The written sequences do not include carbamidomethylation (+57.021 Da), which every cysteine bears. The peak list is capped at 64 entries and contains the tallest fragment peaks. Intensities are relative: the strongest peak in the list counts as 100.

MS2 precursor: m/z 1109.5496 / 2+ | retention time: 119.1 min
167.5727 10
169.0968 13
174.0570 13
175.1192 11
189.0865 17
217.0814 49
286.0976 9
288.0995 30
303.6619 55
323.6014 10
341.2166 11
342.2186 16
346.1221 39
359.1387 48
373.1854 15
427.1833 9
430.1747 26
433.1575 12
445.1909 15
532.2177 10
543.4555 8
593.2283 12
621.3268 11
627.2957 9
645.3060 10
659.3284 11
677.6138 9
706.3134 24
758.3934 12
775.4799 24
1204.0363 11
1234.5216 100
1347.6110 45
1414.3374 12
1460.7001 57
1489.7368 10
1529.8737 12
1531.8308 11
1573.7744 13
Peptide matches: unassigned
Observed mass: 2217.085 Da

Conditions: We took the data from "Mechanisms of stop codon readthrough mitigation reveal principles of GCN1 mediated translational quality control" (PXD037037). Organisms in this study: Caenorhabditis elegans and Homo sapiens. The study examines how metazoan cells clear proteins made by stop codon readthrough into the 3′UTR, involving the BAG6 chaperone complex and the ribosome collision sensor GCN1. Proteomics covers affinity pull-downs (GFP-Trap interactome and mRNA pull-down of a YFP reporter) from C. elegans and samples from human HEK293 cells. The proteins were cleaved with trypsin. MS instrument: Q Exactive HF | fragmentation: HCD.